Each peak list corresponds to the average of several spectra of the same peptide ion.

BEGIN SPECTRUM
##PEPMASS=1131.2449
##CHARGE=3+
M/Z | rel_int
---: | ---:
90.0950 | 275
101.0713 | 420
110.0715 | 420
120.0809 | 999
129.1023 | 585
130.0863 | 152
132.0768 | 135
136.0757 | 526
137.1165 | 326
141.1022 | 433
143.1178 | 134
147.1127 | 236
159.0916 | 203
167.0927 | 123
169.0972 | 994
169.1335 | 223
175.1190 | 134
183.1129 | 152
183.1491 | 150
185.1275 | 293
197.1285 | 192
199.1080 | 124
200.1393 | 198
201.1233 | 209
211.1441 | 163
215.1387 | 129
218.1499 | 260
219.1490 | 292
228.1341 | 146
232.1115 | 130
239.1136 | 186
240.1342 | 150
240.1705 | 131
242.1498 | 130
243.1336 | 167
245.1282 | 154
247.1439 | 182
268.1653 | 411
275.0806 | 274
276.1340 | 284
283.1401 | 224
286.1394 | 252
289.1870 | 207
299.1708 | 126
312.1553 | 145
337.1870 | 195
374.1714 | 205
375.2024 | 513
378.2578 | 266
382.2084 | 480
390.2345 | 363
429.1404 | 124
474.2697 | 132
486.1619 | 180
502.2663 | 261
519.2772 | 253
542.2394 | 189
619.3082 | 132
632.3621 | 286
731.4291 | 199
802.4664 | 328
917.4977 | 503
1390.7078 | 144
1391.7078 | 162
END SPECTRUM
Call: VFQVAKENNFALPAVNC(+57.02)VGTDSIN(+0.98)AVLETAAK
Estimated confidence: good
Other contenders: none in contention
PTMs: carbamidomethylation on C17 and deamidation on N24
Chemical formula: C149H239N39O49S
Calculated monoisotopic mass: 3390.7130 Da
Backbone bonds with an ion: 12 of 31
Protein match: Fructose-bisphosphate aldolase class 2 (fbaA, P0AB71)
Protein positions: 21-52
Taxon: Escherichia coli
Order not shown by the fragments: V1-F2, A5-V18, G19-I23, N24-A25
Peak labels: 101.0713 imm. Q; 120.0809 imm. F; 129.1023 y(1)-H2O+; 130.0863 y(1)-NH3+; 147.1127 y(1)+; 200.1393 y(2)-H2O+; 201.1233 y(2)-NH3+; 218.1499 y(2)+; 219.1490 a(2)+; 247.1439 b(2)+; 268.1653 internal PAV; 286.1394 internal N(+0.98)AV; 289.1870 y(3)+; 299.1708 internal QVA; 375.2024 b(3)+; 382.2084 internal PAVN; 390.2345 y(4)+; 474.2697 b(4)+; 519.2772 y(5)+; 542.2394 internal PAVNC(+57.02); 632.3621 y(6)+; 731.4291 y(7)+; 917.4977 y(9)+; 1390.7078 y(14)+; 1391.7078 y(14)+ 13C

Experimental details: The sample was obtained from Escherichia coli. Note that fragmentation was by HCD.